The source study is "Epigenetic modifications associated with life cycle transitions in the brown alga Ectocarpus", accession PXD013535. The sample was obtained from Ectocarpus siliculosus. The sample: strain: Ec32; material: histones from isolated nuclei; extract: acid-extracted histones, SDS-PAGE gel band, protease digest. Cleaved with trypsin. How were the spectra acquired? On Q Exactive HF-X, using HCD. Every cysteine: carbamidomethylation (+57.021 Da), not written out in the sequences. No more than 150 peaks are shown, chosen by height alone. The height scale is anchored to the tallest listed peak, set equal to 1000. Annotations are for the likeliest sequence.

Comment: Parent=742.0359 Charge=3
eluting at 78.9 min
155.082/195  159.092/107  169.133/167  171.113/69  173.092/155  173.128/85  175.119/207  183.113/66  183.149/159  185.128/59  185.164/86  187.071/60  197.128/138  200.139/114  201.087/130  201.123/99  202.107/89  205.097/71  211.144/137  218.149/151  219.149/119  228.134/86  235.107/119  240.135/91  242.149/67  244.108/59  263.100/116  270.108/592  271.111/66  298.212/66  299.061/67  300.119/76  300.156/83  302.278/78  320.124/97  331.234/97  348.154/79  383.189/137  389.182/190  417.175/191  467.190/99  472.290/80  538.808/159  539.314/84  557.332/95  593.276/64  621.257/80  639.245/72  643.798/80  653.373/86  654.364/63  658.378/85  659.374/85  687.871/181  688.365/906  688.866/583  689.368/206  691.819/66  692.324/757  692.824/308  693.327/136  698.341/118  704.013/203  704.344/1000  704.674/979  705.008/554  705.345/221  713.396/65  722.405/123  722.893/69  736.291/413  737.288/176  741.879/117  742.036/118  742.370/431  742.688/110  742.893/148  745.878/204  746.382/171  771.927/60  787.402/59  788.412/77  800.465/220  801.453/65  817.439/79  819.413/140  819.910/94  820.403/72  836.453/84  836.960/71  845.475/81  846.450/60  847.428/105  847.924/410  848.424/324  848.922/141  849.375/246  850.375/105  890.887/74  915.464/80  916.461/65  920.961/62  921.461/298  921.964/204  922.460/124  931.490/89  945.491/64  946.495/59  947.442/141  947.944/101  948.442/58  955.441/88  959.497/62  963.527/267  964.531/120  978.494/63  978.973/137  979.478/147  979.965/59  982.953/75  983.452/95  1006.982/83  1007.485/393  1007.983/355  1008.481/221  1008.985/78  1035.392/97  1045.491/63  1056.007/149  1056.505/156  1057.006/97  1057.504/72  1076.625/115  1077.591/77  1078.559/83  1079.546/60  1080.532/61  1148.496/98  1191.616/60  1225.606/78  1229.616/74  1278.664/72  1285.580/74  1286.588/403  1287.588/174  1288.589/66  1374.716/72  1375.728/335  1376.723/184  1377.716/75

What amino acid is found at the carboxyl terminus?
It is lysine (K).

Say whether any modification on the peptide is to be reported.
Yes, the peptide has deamidation on N11.

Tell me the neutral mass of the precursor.
2223.086 Da, i.e. (m/z − 1.00728) × 3.

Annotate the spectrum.
a2 183.149
y2-H2O 200.139
y2-NH3 201.123
b2 211.144
y2 218.149
int PGD 270.108
int PGD isotope 271.111
int DPS 300.119
int GDF 320.124
y3 331.234
b4 383.189
int PGDF 417.175
int DFGF 467.190
y9++ 538.808
y9++ isotope 539.314
y5 557.332
y12++ 688.365
y12++ isotope 688.866
y12++ 2nd isotope 689.368
y19+++ 704.344
y19+++ isotope 704.674
y19+++ 2nd isotope 705.008
y19+++ 3rd isotope 705.345
precursor+++ 742.036
y13++ 745.878
y13++ isotope 746.382
y7 800.465
y14++ 819.413
y14++ isotope 819.910
y15++ 847.924
y15++ isotope 848.424
y15++ 2nd isotope 848.922
b8 849.375
b8 isotope 850.375
y16++ 921.461
y16++ isotope 921.964
y16++ 2nd isotope 922.460
b17++ 947.442
b17++ isotope 947.944
b17++ 2nd isotope 948.442
y8 963.527
y8 isotope 964.531
y17++ 978.973
y17++ isotope 979.478
y18++ 1007.485
y18++ isotope 1007.983
y18++ 2nd isotope 1008.481
y18++ 3rd isotope 1008.985
y19++ 1056.007
y19++ isotope 1056.505
y19++ 2nd isotope 1057.006
y19++ 3rd isotope 1057.504
y9 1076.625
b11 1148.496
y11 1278.664
y12 1375.728
y12 isotope 1376.723
y12 2nd isotope 1377.716

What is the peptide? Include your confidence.
IPGDFGFDPSN(+0.98)LYSRPELAK, 98%